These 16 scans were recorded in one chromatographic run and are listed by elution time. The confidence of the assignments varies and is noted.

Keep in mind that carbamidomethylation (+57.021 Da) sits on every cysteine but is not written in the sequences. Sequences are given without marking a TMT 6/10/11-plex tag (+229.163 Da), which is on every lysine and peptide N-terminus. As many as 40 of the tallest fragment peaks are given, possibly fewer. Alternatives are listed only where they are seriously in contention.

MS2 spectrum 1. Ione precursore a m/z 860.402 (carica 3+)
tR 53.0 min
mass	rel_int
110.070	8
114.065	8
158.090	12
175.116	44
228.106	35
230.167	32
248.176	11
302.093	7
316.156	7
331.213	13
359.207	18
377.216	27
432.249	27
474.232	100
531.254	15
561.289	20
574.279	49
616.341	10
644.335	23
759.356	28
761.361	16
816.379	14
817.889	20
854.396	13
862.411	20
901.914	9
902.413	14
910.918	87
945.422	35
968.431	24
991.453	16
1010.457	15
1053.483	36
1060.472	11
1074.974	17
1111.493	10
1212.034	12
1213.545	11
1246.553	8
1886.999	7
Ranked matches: unknown

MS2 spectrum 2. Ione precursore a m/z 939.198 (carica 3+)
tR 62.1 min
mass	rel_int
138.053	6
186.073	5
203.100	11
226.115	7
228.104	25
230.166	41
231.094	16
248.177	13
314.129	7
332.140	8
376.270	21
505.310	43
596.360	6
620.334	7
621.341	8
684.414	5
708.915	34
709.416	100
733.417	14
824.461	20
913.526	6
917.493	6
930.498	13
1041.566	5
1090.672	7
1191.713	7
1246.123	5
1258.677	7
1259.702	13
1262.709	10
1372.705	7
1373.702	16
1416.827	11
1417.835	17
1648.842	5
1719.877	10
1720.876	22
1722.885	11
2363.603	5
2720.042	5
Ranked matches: not identified

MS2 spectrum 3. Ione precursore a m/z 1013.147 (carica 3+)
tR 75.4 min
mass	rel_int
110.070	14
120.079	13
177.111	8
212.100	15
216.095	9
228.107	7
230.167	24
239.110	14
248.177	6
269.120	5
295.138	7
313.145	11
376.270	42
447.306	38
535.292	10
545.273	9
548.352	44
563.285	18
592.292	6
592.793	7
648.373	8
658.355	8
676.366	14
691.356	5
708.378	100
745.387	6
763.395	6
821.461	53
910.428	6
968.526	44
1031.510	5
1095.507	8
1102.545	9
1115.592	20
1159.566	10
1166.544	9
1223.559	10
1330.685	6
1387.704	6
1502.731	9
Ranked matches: not identified

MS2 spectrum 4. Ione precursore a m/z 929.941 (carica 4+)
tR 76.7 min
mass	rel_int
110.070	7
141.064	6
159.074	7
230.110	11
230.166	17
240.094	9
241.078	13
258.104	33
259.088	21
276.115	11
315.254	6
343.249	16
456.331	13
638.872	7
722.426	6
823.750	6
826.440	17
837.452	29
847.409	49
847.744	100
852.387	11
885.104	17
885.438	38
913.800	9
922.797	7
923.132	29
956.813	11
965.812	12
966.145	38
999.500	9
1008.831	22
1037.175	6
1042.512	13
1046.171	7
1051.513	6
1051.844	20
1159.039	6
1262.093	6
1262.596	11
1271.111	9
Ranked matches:
#1 LIHEDGIIRPYDRQESEGSDLLEQEMGTQE [probable]
Matched peaks: y2 = 276.115 | b1 = 343.249 | b2 = 456.331 | b4 = 722.426 | b5 = 837.452 | b9 2+ = 638.872 | b12 2+ = 826.440 | b20 3+ = 847.409 | b21 3+ = 885.104 | b22 3+ = 922.797 | b23 3+ = 965.812 | b25 3+ = 1051.513 | y2-H2O = 258.104 | y2-NH3 = 259.088 | b20-NH3 2+ = 1262.093 | a1 = 315.254 | immonium H = 110.070 | intact tag = 230.166 | b20 3+ isotope = 847.744 | b21 3+ isotope = 885.438 | b23 3+ isotope = 966.145 | b25 3+ isotope = 1051.844 | b20-NH3 2+ isotope = 1262.596

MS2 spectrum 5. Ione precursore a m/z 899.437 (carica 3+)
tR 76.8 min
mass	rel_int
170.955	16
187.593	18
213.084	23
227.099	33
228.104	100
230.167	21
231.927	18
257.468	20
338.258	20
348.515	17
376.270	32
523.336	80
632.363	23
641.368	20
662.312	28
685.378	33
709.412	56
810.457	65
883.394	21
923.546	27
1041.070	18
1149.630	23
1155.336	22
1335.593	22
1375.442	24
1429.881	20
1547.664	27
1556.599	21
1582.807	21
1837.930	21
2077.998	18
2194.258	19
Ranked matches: unknown

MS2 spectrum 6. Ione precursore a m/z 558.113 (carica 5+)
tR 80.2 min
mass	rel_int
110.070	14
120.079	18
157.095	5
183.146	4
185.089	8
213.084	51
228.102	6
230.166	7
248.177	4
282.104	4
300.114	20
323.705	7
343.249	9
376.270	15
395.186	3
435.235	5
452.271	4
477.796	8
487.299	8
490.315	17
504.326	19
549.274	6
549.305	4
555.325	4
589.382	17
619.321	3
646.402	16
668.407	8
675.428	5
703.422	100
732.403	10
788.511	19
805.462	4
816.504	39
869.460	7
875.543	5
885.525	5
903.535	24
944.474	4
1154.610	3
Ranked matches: none found

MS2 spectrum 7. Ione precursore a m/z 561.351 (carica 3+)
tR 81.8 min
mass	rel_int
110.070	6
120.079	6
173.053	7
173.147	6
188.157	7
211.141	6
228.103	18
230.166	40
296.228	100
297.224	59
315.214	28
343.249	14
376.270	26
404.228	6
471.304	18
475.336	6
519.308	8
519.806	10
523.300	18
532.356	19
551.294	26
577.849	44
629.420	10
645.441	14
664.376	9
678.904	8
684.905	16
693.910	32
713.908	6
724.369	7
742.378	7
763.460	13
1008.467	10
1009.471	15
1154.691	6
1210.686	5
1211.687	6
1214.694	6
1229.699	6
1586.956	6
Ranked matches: unassigned

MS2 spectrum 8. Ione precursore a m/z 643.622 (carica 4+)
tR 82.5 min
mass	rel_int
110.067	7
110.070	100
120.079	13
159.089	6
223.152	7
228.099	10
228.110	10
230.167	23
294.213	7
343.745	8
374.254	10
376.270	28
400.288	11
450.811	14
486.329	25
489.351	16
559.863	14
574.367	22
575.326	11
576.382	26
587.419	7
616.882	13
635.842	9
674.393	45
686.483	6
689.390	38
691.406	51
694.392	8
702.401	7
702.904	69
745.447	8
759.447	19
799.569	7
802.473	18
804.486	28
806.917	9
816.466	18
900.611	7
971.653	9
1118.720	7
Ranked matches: no reliable match

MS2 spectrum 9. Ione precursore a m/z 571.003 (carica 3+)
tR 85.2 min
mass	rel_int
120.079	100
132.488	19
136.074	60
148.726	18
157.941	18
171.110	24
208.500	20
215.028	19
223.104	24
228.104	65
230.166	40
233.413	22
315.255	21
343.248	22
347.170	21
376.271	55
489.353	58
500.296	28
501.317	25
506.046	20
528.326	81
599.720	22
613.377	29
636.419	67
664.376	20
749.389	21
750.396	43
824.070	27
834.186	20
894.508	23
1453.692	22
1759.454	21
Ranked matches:
#1 IGQPTVSYFLK [favoured]
Matched peaks: y1 = 376.271 | y2 = 489.353 | y3 = 636.419 | b1 = 343.248 | b3 = 528.326 | b7-H2O = 894.508 | a1 = 315.255 | immonium F = 120.079 | immonium Y = 136.074 | intact tag = 230.166

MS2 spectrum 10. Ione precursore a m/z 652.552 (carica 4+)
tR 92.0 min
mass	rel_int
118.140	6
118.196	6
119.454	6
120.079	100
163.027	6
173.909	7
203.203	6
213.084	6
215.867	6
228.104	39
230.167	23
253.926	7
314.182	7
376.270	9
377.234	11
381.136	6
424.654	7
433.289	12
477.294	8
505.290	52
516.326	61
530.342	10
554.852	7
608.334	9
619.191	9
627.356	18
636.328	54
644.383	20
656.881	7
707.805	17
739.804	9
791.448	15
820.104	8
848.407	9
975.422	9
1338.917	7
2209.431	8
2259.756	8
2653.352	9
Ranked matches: none found

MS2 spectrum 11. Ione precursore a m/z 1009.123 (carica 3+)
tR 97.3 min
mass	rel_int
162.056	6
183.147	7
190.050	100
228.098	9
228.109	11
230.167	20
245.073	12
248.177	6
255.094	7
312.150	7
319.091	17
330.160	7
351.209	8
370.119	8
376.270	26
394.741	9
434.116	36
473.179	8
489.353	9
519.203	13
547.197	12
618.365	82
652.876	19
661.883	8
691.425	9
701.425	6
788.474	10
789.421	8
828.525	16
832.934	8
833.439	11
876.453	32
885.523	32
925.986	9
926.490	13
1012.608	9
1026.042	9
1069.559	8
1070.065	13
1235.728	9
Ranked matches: unassigned

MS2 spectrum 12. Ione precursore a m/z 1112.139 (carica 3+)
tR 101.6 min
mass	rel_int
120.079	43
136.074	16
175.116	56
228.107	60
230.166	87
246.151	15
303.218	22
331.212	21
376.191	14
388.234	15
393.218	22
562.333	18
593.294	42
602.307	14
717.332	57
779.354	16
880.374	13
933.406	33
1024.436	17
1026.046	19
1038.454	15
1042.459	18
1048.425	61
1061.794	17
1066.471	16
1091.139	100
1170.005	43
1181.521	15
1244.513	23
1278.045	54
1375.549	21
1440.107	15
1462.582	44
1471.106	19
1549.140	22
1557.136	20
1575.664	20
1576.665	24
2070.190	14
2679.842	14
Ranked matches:
#1 TGMM[Oxidation]DTDDFRACLISMGYNMGEAEFAR [favoured]
#2 TGM[Oxidation]MDTDDFRACLISMGYNMGEAEFAR [outside chance]
Matched peaks (top candidate): y1 = 175.116 | y2 = 246.151 | y3 = 393.218 | y5 = 593.294 | y7 = 779.354 | y9 = 1024.436 | y11 = 1244.513 | y12 = 1375.549 | y13 = 1462.582 | y14 = 1575.664 | y18 2+ = 1038.454 | b1 = 331.212 | b2 = 388.234 | b13 2+ = 880.374 | y3-NH3 = 376.191 | b4-CH4SO = 602.307 | b5-CH4SO = 717.332 | b7-CH4SO = 933.406 | b8-CH4SO = 1048.425 | a1 = 303.218 | immonium F = 120.079 | immonium Y = 136.074 | intact tag = 230.166 | y14 isotope = 1576.665

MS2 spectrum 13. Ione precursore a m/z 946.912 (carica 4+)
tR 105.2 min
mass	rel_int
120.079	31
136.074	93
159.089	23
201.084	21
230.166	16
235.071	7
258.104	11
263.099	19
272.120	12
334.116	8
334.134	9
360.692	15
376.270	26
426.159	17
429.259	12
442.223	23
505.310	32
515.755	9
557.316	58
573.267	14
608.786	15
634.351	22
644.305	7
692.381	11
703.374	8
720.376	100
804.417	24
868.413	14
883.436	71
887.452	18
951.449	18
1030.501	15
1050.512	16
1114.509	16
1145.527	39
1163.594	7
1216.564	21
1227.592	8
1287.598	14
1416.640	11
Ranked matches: unknown

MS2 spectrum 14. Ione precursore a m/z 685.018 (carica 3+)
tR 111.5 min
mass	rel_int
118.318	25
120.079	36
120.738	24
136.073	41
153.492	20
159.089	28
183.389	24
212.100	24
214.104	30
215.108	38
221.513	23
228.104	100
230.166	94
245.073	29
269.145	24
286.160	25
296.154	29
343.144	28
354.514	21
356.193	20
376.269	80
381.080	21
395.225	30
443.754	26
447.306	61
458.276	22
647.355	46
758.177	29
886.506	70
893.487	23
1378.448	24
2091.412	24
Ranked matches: no peptide assigned

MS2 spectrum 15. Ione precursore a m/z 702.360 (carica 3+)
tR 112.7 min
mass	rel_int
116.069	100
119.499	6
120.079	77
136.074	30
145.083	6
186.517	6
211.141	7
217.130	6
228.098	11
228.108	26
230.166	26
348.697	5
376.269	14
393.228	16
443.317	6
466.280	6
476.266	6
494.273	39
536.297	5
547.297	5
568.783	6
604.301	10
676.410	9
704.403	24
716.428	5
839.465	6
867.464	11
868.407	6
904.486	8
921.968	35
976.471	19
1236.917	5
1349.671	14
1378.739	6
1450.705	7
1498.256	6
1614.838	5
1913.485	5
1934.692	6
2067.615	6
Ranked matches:
#1 YTPLYPFRLPYSDFP [outside chance]
Matched peaks: y1 = 116.069 | b1 = 393.228 | b2 = 494.273 | b13 2+ = 921.968 | y8-H2O = 976.471 | b2-H2O = 476.266 | a2 = 466.280 | immonium F = 120.079 | immonium Y = 136.074

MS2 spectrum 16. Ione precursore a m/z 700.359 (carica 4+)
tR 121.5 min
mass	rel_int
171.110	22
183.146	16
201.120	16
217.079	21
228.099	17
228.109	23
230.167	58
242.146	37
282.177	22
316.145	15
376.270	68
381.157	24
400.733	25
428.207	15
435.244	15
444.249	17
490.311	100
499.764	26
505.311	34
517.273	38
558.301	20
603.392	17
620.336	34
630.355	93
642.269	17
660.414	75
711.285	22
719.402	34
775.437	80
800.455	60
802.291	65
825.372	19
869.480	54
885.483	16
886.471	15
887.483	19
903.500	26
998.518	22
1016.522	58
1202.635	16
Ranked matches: unidentified

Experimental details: Material from Mus musculus was analysed. The sample: run type: fraction series; material: striatum; mixed conditions: vehicle + L-dopa and sitagliptin + L-dopa; fraction: fraction 03. Cleaved with trypsin. Acquisition details: instrument Orbitrap Exploris 240, fragmentation HCD.